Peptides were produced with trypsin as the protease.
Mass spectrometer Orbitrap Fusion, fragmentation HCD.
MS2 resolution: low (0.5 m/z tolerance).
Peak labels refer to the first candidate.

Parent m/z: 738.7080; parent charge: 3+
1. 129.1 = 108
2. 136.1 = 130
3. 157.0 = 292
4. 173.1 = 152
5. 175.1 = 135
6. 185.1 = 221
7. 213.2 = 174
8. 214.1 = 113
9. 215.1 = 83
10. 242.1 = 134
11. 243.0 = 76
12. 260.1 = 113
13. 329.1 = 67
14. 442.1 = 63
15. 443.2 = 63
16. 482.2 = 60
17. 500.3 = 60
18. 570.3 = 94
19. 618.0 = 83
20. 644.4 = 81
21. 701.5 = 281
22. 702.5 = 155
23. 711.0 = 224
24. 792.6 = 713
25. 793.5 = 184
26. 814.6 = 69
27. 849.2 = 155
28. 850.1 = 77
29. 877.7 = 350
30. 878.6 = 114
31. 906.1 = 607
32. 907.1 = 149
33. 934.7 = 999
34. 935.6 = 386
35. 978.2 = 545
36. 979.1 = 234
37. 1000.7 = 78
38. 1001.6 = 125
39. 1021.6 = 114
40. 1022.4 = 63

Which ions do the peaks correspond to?
* 175.1 = y1 +R
* 618.0 = y11^2
* 711.0 = y13^2 +SV
* 792.6 = y14^2 +Y
* 849.2 = y15^2 +I
* 877.7 = y16^2 +G
* 906.1 = y17^2 +G
* 934.7 = y18^2 +G
* 978.2 = y19^2 +S
* 1021.6 = y20^2 +S
* 173.1 = b2 +DG
* 260.1 = b3 +S
* 242.1 = b3-H2O
* 329.1 = b4-H2O
* 500.3 = b7-H2O
* 136.1 = imm(Y)

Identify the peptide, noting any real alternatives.
DGSSGGGIYSVTFTLISGPSRR 99%

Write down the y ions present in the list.
y1, y11, y13, y14, y15, y16, y17, y18, y19 and y20.

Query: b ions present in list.
b2 and b3.